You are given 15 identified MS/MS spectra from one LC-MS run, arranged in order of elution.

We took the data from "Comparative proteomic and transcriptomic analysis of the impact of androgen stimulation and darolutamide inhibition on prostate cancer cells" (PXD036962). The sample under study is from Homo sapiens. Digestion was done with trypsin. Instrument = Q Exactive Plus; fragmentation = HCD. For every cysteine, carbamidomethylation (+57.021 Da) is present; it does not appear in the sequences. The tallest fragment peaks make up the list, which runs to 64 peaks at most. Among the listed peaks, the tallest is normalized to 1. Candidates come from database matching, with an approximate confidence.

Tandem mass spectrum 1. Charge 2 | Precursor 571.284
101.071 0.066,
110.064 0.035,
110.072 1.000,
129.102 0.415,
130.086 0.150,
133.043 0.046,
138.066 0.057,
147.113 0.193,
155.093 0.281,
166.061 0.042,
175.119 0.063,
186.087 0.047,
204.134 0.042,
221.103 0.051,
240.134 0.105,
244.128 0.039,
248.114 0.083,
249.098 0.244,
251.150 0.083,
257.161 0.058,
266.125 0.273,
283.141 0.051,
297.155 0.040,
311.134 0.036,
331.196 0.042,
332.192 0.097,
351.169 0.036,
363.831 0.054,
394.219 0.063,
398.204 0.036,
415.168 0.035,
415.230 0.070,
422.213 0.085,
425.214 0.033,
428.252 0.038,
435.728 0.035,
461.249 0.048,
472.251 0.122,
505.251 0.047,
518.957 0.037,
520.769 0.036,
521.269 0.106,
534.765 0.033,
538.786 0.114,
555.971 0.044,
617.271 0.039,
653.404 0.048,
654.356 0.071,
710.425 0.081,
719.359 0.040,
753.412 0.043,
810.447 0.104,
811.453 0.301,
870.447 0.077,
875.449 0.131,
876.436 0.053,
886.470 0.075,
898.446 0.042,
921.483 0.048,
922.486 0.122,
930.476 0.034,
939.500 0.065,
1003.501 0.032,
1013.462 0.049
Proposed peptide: KDGVCGPPPSK (0.90)
Modified residues: only the fixed ones; Formula: C48H80N14O16S; Calculated mass: 1140.5597 Da; Source protein: RNA cytosine C(5)-methyltransferase NSUN2 (NSUN2, Q08J23); Location: 498-508; Measured neutral mass: 1140.553 Da; Stretches of unproven order: G3-G6, P9-S10
Fragment assignments: {"y1-H2O": 129.102, "y1-NH3": 130.086, "immonium C(cam)": 133.043, "y1": 147.113, "b2": 244.128, "b3-H2O": 283.141, "y3": 331.196, "y4": 428.252, "b6": 617.271, "y9": 898.446, "y10": 1013.462}

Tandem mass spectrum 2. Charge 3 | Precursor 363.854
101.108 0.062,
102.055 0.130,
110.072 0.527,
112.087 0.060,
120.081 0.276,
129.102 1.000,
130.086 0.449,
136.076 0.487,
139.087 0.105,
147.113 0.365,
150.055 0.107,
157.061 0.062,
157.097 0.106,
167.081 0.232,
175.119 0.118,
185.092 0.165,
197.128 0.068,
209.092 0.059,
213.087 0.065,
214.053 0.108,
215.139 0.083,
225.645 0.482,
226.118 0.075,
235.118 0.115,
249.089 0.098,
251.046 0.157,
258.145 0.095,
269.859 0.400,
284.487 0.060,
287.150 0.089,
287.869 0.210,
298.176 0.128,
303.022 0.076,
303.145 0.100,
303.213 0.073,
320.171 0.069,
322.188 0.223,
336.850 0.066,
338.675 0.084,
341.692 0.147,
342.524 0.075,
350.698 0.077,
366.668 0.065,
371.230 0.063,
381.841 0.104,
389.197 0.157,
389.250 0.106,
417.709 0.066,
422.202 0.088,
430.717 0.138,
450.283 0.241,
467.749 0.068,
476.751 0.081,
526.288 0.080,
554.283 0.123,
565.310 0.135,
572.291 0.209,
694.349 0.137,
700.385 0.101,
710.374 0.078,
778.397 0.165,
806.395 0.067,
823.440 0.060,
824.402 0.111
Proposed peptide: M(ox)EIYRPHK (0.85)
Modified residues: oxidation on M1; Formula: C48H76N14O13S; Calculated mass: 1088.5437 Da; Measured neutral mass: 1088.540 Da; Stretches of unproven order: M1-I3, Y4-P6
Fragment assignments: {"immonium K": 101.108, "immonium E": 102.055, "immonium H": 110.072, "immonium R-NH3": 112.087, "y1-H2O": 129.102, "y1-NH3": 130.086, "immonium Y": 136.076, "y1": 147.113, "b2-CH4SO": 213.087, "a2": 249.089, "precursor-CH4SO+++": 342.524, "y5++": 350.698, "int. YRPH": 554.283, "y5": 700.385, "a6": 778.397, "b6": 806.395}

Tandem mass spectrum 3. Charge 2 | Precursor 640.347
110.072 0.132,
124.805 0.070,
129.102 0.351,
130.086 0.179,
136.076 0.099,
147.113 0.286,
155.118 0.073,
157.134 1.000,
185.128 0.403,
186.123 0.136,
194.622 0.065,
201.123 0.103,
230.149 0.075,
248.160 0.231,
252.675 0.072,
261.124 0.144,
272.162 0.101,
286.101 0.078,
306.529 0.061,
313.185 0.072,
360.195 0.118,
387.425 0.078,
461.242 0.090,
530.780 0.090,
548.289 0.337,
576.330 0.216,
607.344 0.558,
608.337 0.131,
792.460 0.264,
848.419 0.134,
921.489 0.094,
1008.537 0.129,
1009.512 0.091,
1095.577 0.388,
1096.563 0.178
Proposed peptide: ALSSEGKPYVTK (0.99)
Modified residues: none; Formula: C57H94N14O19; Calculated mass: 1278.6820 Da; Source protein: Spectrin alpha chain, non-erythrocytic 1 (SPTAN1, Q13813); Location: 2415-2426; Measured neutral mass: 1278.679 Da; Stretches of unproven order: A1-L2, S4-E5, G6-K7, P8-V10
Fragment assignments: {"y1-H2O": 129.102, "y1-NH3": 130.086, "immonium Y": 136.076, "y1": 147.113, "a2": 157.134, "b2": 185.128, "int. GK": 186.123, "int. LS": 201.123, "y2-H2O": 230.149, "y2": 248.160, "int. PY": 261.124, "b3": 272.162, "int. PYVT": 461.242, "y10++": 548.289, "y5": 607.344, "y7": 792.460, "y9": 1008.537, "y10": 1095.577}

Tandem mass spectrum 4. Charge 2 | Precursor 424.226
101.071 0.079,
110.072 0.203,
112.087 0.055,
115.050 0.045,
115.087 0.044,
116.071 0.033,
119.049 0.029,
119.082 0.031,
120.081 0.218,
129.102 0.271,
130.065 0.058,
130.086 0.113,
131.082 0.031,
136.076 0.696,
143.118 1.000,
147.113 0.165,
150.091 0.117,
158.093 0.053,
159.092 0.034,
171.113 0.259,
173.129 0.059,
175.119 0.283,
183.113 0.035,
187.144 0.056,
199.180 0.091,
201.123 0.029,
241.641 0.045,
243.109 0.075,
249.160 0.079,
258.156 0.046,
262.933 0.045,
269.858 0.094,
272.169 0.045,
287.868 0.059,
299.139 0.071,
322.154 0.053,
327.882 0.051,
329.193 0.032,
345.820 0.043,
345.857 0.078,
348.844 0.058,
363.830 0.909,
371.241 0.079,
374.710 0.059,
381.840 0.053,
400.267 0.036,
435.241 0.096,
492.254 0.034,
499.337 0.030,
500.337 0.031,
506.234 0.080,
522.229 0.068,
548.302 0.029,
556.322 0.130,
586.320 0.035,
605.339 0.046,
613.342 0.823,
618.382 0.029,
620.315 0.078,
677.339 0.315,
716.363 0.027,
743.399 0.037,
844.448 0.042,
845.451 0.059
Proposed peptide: GLGGQLM(ox)R (0.99)
Modified residues: oxidation on M7; Formula: C34H62N12O11S; Calculated mass: 846.4382 Da; Source protein: Tubulin-specific chaperone D (TBCD, Q9BTW9); Location: 670-677; Measured neutral mass: 846.437 Da; Stretches of unproven order: G1-L2, G4-Q5
Fragment assignments: {"immonium Q": 101.071, "immonium R-NH3": 112.087, "a2": 143.118, "y1-NH3": 158.093, "b2": 171.113, "y1": 175.119, "int. GGQ": 243.109, "y2-CH4SO": 258.156, "y2": 322.154, "y3-CH4SO": 371.241, "y3": 435.241, "y5-CH4SO": 556.322, "y6-CH4SO": 613.342, "y5": 620.315, "y6": 677.339}

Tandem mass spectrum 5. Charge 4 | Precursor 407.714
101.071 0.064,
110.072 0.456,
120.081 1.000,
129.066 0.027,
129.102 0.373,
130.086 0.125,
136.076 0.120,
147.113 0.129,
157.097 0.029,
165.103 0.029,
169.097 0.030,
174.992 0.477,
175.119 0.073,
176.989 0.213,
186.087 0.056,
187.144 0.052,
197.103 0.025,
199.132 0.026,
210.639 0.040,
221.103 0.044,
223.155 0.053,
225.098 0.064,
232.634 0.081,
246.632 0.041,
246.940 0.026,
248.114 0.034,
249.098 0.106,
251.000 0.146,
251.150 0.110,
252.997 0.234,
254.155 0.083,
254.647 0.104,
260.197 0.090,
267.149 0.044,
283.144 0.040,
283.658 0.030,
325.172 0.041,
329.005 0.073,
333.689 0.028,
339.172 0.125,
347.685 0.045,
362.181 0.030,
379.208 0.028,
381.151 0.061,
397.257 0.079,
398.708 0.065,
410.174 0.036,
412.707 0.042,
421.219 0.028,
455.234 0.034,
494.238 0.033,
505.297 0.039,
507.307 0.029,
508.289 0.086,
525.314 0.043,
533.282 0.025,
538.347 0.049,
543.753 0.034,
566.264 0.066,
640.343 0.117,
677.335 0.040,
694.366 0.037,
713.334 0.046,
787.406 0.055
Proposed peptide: KGVSHGQFFDQHLK (0.99)
Modified residues: none; Formula: C74H110N22O20; Calculated mass: 1626.8267 Da; Source protein: Alpha-1,3-mannosyl-glycoprotein 2-beta-N-acetylglucosaminyltransferase (MGAT1, P26572); Location: 317-330; Measured neutral mass: 1626.827 Da; Stretches of unproven order: K1-G6
Fragment assignments: {"immonium Q": 101.071, "immonium H": 110.072, "immonium F": 120.081, "y1-H2O": 129.102, "y1-NH3": 130.086, "y1": 147.113, "int. GV": 157.097, "b2-NH3": 169.097, "int. GQ": 186.087, "int. SH-CO": 197.103, "y3++": 199.132, "int. HL-CO": 223.155, "int. SH": 225.098, "b5-NH3++": 246.632, "int. HL": 251.150, "y4-NH3++": 254.647, "y2": 260.197, "b6++": 283.658, "b7-NH3++": 339.172, "b7++": 347.685, "int. QHL": 379.208, "int. DQH": 381.151, "y3": 397.257, "int. FFD": 410.174, "b8-NH3++": 412.707, "b8++": 421.219, "int. DQHL": 494.238, "y4-H2O": 507.307, "y4-NH3": 508.289, "y4": 525.314, "b10-NH3++": 543.753, "y5": 640.343, "b7-NH3": 677.335, "b7": 694.366, "y6": 787.406}

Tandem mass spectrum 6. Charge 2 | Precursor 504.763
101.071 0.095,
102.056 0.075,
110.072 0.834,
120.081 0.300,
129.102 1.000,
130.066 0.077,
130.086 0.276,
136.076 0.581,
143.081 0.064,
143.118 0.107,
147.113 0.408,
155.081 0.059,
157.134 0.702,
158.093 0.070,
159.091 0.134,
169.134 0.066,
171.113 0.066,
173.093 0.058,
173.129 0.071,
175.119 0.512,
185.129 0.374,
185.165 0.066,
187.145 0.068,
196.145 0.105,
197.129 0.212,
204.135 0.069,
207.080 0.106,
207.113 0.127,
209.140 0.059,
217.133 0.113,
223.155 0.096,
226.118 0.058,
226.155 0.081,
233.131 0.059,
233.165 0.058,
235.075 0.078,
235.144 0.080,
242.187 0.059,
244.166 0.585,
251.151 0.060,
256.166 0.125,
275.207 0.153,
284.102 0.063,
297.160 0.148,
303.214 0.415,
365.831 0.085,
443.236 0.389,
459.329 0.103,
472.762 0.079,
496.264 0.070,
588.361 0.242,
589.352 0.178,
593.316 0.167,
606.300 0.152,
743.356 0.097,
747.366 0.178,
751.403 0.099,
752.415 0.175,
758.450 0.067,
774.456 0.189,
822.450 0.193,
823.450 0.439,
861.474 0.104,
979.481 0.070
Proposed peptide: M(ox)SWEALKK (0.90)
Modified residues: oxidation on M1; Formula: C45H73N11O13S; Calculated mass: 1007.5110 Da; Source protein: Pre-mRNA-splicing factor CWC22 homolog (CWC22, Q9HCG8); Location: 157-164; Measured neutral mass: 1007.511 Da; Stretches of unproven order: A5-L6
Fragment assignments: {"immonium E": 102.056, "y1-H2O": 129.102, "y1-NH3": 130.086, "y1": 147.113, "immonium W": 159.091, "a2": 207.080, "b2": 235.075, "y2": 275.207, "y4": 459.329, "precursor-CH4SO++": 472.762, "y5": 588.361, "y6": 774.456, "y7": 861.474}

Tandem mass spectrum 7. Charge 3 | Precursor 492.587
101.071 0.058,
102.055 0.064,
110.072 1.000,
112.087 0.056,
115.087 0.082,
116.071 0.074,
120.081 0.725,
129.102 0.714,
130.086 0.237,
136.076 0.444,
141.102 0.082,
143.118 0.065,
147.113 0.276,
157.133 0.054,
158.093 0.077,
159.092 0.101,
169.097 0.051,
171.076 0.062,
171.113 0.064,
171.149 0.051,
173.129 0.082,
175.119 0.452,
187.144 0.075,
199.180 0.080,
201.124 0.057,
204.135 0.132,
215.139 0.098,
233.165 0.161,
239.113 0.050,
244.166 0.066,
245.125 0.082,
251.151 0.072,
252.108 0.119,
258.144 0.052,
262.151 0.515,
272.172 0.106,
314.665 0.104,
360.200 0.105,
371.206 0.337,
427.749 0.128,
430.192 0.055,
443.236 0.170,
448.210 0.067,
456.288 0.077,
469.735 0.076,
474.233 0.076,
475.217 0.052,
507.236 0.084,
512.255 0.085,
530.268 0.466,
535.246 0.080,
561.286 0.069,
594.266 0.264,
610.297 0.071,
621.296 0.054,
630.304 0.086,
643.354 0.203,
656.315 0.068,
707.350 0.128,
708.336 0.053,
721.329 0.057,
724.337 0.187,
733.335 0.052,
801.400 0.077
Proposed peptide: HNKEFLLSM(ox)ANR (0.99)
Modified residues: oxidation on M9; Formula: C63H102N20O19S; Calculated mass: 1474.7351 Da; Source protein: Peptidyl-prolyl cis-trans isomerase G (PPIG, Q13427); Location: 104-115; Measured neutral mass: 1474.739 Da; Stretches of unproven order: H1-N2, K3-F5, A10-N11
Fragment assignments: {"immonium E": 102.055, "immonium H": 110.072, "immonium R-NH3": 112.087, "immonium F": 120.081, "y1-NH3": 158.093, "y1": 175.119, "b2": 252.108, "y3": 360.200, "y4-CH4SO": 443.236, "y4": 507.236, "y5-CH4SO": 530.268, "y5": 594.266, "y6-CH4SO": 643.354, "b5": 656.315, "y6": 707.350}

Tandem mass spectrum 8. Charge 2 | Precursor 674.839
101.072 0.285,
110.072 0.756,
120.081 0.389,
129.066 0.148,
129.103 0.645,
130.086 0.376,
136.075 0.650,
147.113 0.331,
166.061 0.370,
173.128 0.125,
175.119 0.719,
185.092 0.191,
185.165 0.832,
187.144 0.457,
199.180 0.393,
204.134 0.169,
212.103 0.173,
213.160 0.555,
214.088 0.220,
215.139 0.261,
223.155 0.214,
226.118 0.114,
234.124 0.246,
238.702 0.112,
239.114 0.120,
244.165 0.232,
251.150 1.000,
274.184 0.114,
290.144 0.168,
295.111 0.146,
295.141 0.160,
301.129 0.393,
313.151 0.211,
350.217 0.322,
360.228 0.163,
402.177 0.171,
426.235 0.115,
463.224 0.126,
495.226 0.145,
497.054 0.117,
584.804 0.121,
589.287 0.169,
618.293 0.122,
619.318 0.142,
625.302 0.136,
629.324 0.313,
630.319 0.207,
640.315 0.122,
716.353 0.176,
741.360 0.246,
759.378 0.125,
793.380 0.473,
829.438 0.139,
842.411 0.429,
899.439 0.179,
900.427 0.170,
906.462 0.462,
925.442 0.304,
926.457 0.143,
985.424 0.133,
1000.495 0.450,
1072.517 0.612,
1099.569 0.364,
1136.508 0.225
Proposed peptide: IVFM(ox)TTNHVDR (0.99)
Modified residues: oxidation on M4; Formula: C58H93N17O18S; Calculated mass: 1347.6605 Da; Source protein: Mitochondrial chaperone BCS1 (BCS1L, Q9Y276); Location: 326-336; Measured neutral mass: 1347.663 Da; Stretches of unproven order: N7-V9
Fragment assignments: {"immonium H": 110.072, "immonium F": 120.081, "y1": 175.119, "a2": 185.165, "b2": 213.160, "y2": 290.144, "b3": 360.228, "y8-CH4SO++": 463.224, "y8++": 495.226, "y10++": 618.293, "y5": 640.315, "y6": 741.360, "y7": 842.411, "y8-CH4SO": 925.442, "y9-CH4SO": 1072.517, "y9": 1136.508}

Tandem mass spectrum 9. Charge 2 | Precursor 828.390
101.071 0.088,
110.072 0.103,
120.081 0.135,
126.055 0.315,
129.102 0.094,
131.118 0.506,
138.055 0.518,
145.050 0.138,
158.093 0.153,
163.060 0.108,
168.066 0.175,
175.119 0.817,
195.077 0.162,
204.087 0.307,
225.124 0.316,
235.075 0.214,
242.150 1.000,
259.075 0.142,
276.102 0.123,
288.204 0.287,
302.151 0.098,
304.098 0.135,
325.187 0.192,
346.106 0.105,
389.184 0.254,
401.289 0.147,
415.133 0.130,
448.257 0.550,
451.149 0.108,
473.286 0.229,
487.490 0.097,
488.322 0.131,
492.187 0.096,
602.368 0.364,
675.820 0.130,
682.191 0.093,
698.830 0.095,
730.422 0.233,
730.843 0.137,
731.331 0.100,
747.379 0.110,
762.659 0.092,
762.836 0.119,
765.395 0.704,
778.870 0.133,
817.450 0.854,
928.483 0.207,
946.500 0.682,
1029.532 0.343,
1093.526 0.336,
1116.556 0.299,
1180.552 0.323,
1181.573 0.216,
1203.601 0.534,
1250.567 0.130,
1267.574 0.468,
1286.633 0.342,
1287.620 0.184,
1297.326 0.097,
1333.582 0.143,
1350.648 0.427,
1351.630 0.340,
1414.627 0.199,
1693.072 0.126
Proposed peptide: IQM(ox)SSM(ox)ESQNSLLR (0.99)
Modified residues: oxidation on M3 and oxidation on M6; Formula: C65H114N20O26S2; Calculated mass: 1654.7655 Da; Source protein: TATA element modulatory factor (TMF1, P82094); Location: 826-839; Measured neutral mass: 1654.765 Da; Stretches of unproven order: I1-Q2
Fragment assignments: {"immonium Q": 101.071, "y1-NH3": 158.093, "y1": 175.119, "b2-NH3": 225.124, "int. M(ox)S": 235.075, "b2": 242.150, "int. QM(ox)": 276.102, "y2": 288.204, "b3-CH4SO": 325.187, "b3": 389.184, "y3": 401.289, "int. SSM(ox)E": 451.149, "y4": 488.322, "y5": 602.368, "y6": 730.422, "y13-H2O++": 762.836, "y7": 817.450, "y8-H2O": 928.483, "y8": 946.500, "y9-CH4SO": 1029.532, "y9": 1093.526, "y10": 1180.552, "y11-CH4SO": 1203.601, "y11-NH3": 1250.567, "y11": 1267.574, "y12": 1414.627}

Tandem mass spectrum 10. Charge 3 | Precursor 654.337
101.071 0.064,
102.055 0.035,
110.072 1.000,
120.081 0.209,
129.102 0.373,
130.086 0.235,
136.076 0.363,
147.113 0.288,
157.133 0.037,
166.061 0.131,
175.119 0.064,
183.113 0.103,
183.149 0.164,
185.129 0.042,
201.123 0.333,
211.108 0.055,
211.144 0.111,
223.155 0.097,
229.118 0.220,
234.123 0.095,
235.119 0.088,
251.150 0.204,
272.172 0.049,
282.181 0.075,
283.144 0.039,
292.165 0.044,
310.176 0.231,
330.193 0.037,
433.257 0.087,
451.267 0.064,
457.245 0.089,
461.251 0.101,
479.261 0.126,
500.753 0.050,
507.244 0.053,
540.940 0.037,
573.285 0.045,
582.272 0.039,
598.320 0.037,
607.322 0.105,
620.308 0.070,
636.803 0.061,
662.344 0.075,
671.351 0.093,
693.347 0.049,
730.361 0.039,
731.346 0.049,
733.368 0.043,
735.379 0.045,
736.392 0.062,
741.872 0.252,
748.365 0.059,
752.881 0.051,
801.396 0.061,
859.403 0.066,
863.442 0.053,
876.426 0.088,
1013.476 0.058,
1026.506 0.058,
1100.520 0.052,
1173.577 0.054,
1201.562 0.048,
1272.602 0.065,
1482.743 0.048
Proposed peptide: EVIHPLATSHQQYFYK (0.99)
Modified residues: none; Formula: C92H133N23O25; Calculated mass: 1959.9843 Da; Measured neutral mass: 1959.989 Da; Stretches of unproven order: E1-V2, I3-H4
Fragment assignments: {"immonium Q": 101.071, "a1": 102.055, "immonium H": 110.072, "immonium F": 120.081, "y1-H2O": 129.102, "y1-NH3": 130.086, "immonium Y": 136.076, "y1": 147.113, "int. LA-CO": 157.133, "int. PL-CO": 183.149, "int. LA": 185.129, "a2": 201.123, "b2-H2O": 211.108, "int. PL": 211.144, "int. IH-CO": 223.155, "b2": 229.118, "int. HP": 235.119, "int. IH": 251.150, "int. PLA": 282.181, "y2-H2O": 292.165, "y2": 310.176, "a4": 451.267, "y3": 457.245, "b4-H2O": 461.251, "b4": 479.261, "y7++": 507.244, "b11-H2O++": 598.320, "b11++": 607.322, "y4": 620.308, "y10++": 636.803, "b12-H2O++": 662.344, "b12++": 671.351, "y11++": 693.347, "y5-NH3": 731.346, "y12++": 741.872, "y5": 748.365, "b13++": 752.881, "y13-H2O++": 801.396, "y6-NH3": 859.403, "y6": 876.426, "y7": 1013.476, "y8": 1100.520, "y9": 1201.562, "y10": 1272.602, "y12": 1482.743}

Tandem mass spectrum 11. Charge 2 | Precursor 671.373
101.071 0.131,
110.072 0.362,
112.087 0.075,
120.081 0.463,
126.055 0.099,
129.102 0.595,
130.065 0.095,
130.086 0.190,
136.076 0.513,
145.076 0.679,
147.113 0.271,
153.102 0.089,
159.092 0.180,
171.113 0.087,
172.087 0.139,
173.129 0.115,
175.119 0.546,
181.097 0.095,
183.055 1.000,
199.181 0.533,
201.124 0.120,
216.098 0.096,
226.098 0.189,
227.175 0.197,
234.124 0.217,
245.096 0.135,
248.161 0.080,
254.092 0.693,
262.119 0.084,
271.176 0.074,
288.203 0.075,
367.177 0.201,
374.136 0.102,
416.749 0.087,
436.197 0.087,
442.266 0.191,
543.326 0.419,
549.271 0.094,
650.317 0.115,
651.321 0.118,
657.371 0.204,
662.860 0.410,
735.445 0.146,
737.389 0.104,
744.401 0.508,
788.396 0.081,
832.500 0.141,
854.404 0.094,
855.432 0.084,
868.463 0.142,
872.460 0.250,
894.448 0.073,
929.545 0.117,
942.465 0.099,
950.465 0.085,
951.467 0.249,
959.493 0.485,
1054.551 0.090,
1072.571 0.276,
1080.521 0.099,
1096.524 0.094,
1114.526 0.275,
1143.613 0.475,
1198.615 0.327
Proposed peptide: RLVQENQWLR (0.90)
Modified residues: none; Formula: C59H96N20O16; Calculated mass: 1340.7313 Da; Source protein: Kinesin light chain 2 (KLC2, Q9H0B6); Location: 101-110; Measured neutral mass: 1340.731 Da; Stretches of unproven order: R1-Q7
Fragment assignments: {"immonium Q": 101.071, "immonium R-NH3": 112.087, "immonium W": 159.092, "y1": 175.119, "y2-NH3": 271.176, "y2": 288.203, "precursor-NH3++": 662.860, "b7": 868.463, "b8": 1054.551}

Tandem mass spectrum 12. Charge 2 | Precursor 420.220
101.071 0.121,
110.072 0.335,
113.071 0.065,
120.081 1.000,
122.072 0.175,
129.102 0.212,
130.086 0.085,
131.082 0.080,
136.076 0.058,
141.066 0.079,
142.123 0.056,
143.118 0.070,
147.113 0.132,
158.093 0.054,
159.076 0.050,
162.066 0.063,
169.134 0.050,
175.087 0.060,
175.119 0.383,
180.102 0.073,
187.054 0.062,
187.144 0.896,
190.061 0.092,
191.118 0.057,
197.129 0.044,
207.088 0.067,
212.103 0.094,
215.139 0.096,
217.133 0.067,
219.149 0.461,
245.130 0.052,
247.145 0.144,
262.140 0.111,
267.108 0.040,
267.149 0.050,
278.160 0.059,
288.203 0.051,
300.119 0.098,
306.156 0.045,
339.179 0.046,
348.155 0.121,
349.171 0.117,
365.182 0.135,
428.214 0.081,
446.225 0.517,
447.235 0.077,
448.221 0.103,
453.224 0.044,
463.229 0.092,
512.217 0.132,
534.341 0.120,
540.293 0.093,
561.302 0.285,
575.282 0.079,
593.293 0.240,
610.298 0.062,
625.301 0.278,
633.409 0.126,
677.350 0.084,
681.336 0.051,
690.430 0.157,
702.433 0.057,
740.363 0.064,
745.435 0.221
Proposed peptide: VFFPSDK (0.99)
Modified residues: none; Formula: C41H58N8O11; Calculated mass: 838.4225 Da; Source protein: Transcription elongation factor, mitochondrial (TEFM, Q96QE5); Location: 315-321; Measured neutral mass: 838.425 Da; Stretches of unproven order: none
Fragment assignments: {"immonium F": 120.081, "y1-H2O": 129.102, "y1-NH3": 130.086, "y1": 147.113, "a2": 219.149, "b2": 247.145, "y2": 262.140, "int. PSD": 300.119, "y3": 349.171, "y4-H2O": 428.214, "y4": 446.225, "y5-H2O": 575.282, "y5": 593.293, "y6": 740.363}

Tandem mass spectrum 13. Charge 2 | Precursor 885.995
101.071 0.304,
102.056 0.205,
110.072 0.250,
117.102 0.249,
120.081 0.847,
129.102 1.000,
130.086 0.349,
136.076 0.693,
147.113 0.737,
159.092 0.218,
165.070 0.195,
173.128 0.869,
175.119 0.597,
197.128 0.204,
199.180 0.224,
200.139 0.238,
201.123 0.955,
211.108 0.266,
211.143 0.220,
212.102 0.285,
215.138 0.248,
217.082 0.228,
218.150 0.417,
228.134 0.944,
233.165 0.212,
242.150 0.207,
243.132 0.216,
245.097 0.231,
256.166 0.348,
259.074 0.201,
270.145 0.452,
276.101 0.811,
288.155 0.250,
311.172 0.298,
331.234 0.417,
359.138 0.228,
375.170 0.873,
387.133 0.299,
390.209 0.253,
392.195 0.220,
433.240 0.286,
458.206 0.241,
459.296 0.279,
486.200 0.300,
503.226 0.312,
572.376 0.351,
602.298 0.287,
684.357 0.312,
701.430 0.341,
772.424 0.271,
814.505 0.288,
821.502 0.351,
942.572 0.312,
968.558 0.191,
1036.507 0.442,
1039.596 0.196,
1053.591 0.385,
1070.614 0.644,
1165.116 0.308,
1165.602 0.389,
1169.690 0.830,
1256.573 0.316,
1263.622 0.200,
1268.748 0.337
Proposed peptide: VQM(ox)QVVQQLELQLAK (0.95)
Modified residues: oxidation on M3; Formula: C77H135N21O24S; Calculated mass: 1769.9710 Da; Measured neutral mass: 1769.975 Da; Stretches of unproven order: V1-Q2, L9-E10
Fragment assignments: {"immonium Q": 101.071, "immonium E": 102.056, "y1-H2O": 129.102, "y1-NH3": 130.086, "y1": 147.113, "a2": 200.139, "y2-NH3": 201.123, "b2-NH3": 211.108, "int. LE-CO": 215.138, "y2": 218.150, "b2": 228.134, "int. QL": 242.150, "int. LE": 243.132, "int. QM(ox)": 276.101, "b3-CH4SO": 311.172, "y3": 331.234, "b3": 375.170, "y4": 459.296, "b4-NH3": 486.200, "b4": 503.226, "y5": 572.376, "b5": 602.298, "y13++": 772.424, "y7": 814.505, "y8": 942.572, "y9-NH3": 1053.591, "y9": 1070.614, "y10": 1169.690, "y11": 1268.748}

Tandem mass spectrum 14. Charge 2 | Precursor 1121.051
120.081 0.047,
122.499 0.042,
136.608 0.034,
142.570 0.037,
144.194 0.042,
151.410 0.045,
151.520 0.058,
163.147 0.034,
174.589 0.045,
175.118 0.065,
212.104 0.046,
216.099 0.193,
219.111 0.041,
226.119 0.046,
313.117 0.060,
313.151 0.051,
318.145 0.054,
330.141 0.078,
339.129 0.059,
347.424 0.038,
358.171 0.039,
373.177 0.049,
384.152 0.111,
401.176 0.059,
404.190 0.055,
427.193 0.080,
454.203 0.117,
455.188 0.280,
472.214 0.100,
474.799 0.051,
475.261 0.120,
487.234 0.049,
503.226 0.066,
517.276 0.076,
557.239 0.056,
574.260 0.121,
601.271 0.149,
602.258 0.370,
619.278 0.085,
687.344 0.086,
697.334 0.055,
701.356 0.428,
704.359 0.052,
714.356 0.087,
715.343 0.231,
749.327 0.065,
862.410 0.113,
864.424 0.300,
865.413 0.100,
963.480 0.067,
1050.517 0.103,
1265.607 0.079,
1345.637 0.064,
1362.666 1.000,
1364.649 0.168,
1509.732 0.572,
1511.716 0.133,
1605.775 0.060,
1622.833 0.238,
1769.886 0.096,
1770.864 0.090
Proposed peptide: NTGGAAFIFPNTSVYPEATQR (0.99)
Modified residues: none; Formula: C100H149N27O32; Calculated mass: 2240.0862 Da; Source protein: Transcriptional regulator ERG (ERG, P11308); Location: 223-243; Measured neutral mass: 2240.087 Da; Stretches of unproven order: N1-T2, N11-T12, P16-E17, A18-Q20
Fragment assignments: {"immonium F": 120.081, "y1": 175.118, "int. PN": 212.104, "b2": 216.099, "int. AF": 219.111, "b4-NH3": 313.117, "int. PNT": 313.151, "b4": 330.141, "b5-NH3": 384.152, "b5": 401.176, "b6-H2O": 454.203, "b6-NH3": 455.188, "b6": 472.214, "y4": 475.261, "b7-H2O": 601.271, "b7-NH3": 602.258, "b7": 619.278, "y6": 701.356, "b8-H2O": 714.356, "b8-NH3": 715.343, "b9-NH3": 862.410, "y7": 864.424, "y8": 963.480, "y9": 1050.517, "y11": 1265.607, "y12-NH3": 1345.637, "y12": 1362.666, "y13": 1509.732, "y14-NH3": 1605.775, "y14": 1622.833, "y15": 1769.886}

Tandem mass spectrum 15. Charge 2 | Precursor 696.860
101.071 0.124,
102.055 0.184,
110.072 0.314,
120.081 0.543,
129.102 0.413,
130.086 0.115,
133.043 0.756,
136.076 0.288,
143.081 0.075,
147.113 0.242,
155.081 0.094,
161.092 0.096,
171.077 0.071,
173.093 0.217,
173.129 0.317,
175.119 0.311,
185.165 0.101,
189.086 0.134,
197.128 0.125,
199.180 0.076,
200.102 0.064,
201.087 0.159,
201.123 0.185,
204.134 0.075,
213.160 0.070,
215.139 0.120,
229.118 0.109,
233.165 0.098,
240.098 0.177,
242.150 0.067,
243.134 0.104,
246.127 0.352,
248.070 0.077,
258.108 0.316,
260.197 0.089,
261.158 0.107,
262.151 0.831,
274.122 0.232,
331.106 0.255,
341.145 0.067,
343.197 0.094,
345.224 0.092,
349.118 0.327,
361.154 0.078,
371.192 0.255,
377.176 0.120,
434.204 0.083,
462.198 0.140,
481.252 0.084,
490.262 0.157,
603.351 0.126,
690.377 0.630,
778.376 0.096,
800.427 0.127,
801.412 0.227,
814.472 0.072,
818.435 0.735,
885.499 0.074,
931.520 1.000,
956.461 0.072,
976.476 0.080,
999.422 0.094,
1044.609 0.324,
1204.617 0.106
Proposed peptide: TSCIIQSILDSR (0.99)
Modified residues: only the fixed ones; Formula: C57H101N17O21S; Calculated mass: 1391.7079 Da; Source protein: Fucose-1-phosphate guanylyltransferase (FPGT, O14772); Location: 412-423; Measured neutral mass: 1391.705 Da; Stretches of unproven order: T1-S2
Fragment assignments: {"immonium Q": 101.071, "immonium C(cam)": 133.043, "a2": 161.092, "b2-H2O": 171.077, "int. SI-CO": 173.129, "y1": 175.119, "b2": 189.086, "int. SI": 201.123, "int. LD": 229.118, "int. IQ": 242.150, "int. CI-CO": 246.127, "int. SC": 248.070, "y2": 262.151, "int. CI": 274.122, "b3-H2O": 331.106, "b3": 349.118, "int. SCI": 361.154, "y3": 377.176, "a4": 434.204, "b4": 462.198, "y4": 490.262, "y5": 603.351, "y6": 690.377, "y7-H2O": 800.427, "y7-NH3": 801.412, "y7": 818.435, "y8": 931.520, "y9": 1044.609, "y10": 1204.617}